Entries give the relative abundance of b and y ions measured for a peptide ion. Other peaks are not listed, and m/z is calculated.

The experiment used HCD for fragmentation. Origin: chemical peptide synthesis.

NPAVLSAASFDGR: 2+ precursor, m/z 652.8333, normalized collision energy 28
175.119 <20> y1
212.103 <440> b2
232.140 <180> y2
283.140 <460> b3
347.167 <20> y3
382.208 <400> b4
494.236 <40> y4
495.293 <120> b5
547.285 <20> y11^2
581.268 <160> y5
595.812 <120> y12^2
652.305 <330> y6
723.342 <300> y7
810.374 <790> y8
923.458 <1000> y9
1022.527 <450> y10
1093.564 <130> y11

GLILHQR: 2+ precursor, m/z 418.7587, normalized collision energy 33
171.113 <160> b2
175.119 <500> y1
277.164 <150> y4^2
284.197 <110> b3
303.178 <250> y2
333.706 <80> y5^2
440.236 <750> y3
553.320 <1000> y4
666.405 <520> y5

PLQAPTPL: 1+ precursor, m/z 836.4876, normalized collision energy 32
211.144 <130> b2
229.155 <1000> y2
330.202 <80> y3
339.203 <780> b3
410.240 <590> b4
427.255 <290> y4
498.292 <160> y5
507.293 <110> b5
608.340 <220> b6

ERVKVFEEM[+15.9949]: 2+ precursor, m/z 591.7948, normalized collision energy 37
166.053 <1000> y1
286.151 <190> b2
295.096 <100> y2
306.695 <30> b5^2
380.229 <60> b6^2
385.219 <110> b3
424.138 <20> y3
444.751 <120> b7^2
509.272 <150> b8^2
513.314 <430> b4
527.273 <40> y8^2
571.207 <30> y4
612.383 <370> b5
759.451 <350> b6
888.494 <610> b7
1017.536 <320> b8

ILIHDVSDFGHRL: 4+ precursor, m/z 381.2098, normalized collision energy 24
132.102 <30> y1
213.135 <100> y3^2
227.175 <110> b2
239.163 <10> b4^2
241.645 <130> y4^2
288.203 <60> y2
296.676 <20> b5^2
315.180 <490> y5^2
372.693 <40> y6^2
394.860 <1000> y10^3
416.209 <130> y7^2
425.262 <150> y3
432.555 <700> y11^3
447.240 <20> b8^2
464.246 <50> b12^3
465.743 <70> y8^2
470.249 <890> y12^3
482.283 <410> y4
523.257 <280> y9^2
591.786 <780> y10^2
629.352 <130> y5
648.328 <70> y11^2
744.379 <40> y6
831.411 <90> y7
930.479 <40> y8
1045.506 <40> y9

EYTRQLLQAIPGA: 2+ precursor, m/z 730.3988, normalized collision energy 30
244.129 <1000> y3
357.213 <30> y4
396.206 <90> b6^2
452.748 <160> b7^2
516.777 <80> b8^2
552.296 <200> b9^2
678.321 <60> b5
791.405 <150> b6
904.489 <90> b7
1032.547 <40> b8
1103.584 <250> b9
1216.668 <510> b10

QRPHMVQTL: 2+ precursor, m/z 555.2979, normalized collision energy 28
132.102 <297> y1
233.150 <1000> y2
285.167 <188> b2
361.208 <328> y3
375.197 <422> b6^2
460.277 <62> y4
519.279 <188> b4
749.388 <688> b6
825.429 <141> y7

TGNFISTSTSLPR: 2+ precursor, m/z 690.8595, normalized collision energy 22
159.076 <10> b2
175.119 <40> y1
272.172 <400> y2
273.119 <180> b3
385.256 <90> y3
420.188 <370> b4
472.288 <80> y4
533.272 <330> b5
554.803 <20> y10^2
573.336 <110> y5
611.825 <40> y11^2
620.304 <60> b6
640.336 <10> y12^2
660.367 <180> y6
721.352 <40> b7
761.415 <230> y7
808.384 <20> b8
848.447 <1000> y8
909.431 <10> b9
961.531 <410> y9
1108.600 <120> y10

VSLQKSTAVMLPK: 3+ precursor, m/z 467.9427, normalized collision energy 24
147.113 <40> y1
187.108 <150> b2
244.166 <220> y2
294.183 <30> y5^2
322.192 <20> b6^2
357.250 <50> y3
428.250 <20> b4
487.789 <50> y9^2
488.290 <150> y4
551.818 <90> y10^2
587.359 <80> y5
608.360 <410> y11^2
643.377 <60> b6
651.876 <1000> y12^2
658.396 <80> y6
744.425 <20> b7
759.443 <40> y7
815.462 <70> b8
846.475 <100> y8
914.531 <10> b9
974.570 <70> y9

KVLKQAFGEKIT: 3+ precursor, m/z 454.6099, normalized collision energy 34
120.066 <1000> y1
228.171 <80> b2
233.150 <120> y2
341.255 <160> b3
361.245 <200> y3
469.350 <120> b4
511.287 <80> y9^2
547.309 <360> y5
565.340 <160> b10^2
567.830 <80> y10^2
617.364 <80> y11^2
621.882 <80> b11^2
694.377 <200> y6
765.414 <120> y7
815.514 <80> b7
893.473 <80> y8
1001.578 <240> b9
1021.568 <40> y9

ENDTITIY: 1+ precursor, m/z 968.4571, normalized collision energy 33
182.081 <67> y1
244.093 <267> b2
295.165 <111> y2
359.120 <511> b3
460.167 <1000> b4
573.251 <222> b5
674.299 <222> b6